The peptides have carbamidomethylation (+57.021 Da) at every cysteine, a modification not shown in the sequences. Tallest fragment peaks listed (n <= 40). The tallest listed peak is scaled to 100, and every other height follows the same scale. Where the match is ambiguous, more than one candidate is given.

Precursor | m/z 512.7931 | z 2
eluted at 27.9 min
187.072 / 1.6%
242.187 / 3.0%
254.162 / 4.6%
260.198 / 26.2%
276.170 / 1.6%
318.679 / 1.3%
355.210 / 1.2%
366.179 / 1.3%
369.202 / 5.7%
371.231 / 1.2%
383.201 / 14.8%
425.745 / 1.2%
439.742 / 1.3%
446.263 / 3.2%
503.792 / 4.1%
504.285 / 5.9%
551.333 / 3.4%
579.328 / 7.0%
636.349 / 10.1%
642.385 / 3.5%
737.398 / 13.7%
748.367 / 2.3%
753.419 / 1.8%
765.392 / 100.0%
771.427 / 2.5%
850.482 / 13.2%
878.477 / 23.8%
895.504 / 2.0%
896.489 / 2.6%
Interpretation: PREPVGEIK
P(correct): 99%
Formula: C45H77N13O14
Calculated monoisotopic mass: 1023.5713 Da
Precursor error: +0.3 ppm
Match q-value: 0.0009
Protein match: NADH-ubiquinone oxidoreductase 30.4 kDa subunit-like protein (CTHT_0043400, G0S8U1)
Specificity: one end was not made by the enzyme
Order not shown by the fragments: P1-R2, P4-V5
Marked peaks:
187.072 / 1.6% internal GE
242.187 / 3.0% y2-H2O
254.162 / 4.6% b2
260.198 / 26.2% y2
276.170 / 1.6% none
318.679 / 1.3% b6 2+
355.210 / 1.2% a3
366.179 / 1.3% b3-NH3
369.202 / 5.7% none
371.231 / 1.2% y3-H2O
383.201 / 14.8% b3
425.745 / 1.2% none
439.742 / 1.3% b8 2+
446.263 / 3.2% y4
503.792 / 4.1% p-H2O 2+
504.285 / 5.9% p-NH3 2+
551.333 / 3.4% a5
579.328 / 7.0% b5
636.349 / 10.1% b6
642.385 / 3.5% y6
737.398 / 13.7% a7
748.367 / 2.3% b7-NH3
753.419 / 1.8% y7-H2O
765.392 / 100.0% b7
771.427 / 2.5% y7
850.482 / 13.2% a8
878.477 / 23.8% b8
895.504 / 2.0% none
896.489 / 2.6% none

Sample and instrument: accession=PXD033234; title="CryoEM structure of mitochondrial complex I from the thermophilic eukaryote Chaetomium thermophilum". The sample material stems from Thermochaetoides thermophila. Conditions of this sample: material: purified mitochondrial complex I. Digestion enzyme: trypsin. The fragmentation method was HCD, and the measurements were made on Orbitrap Fusion Lumos.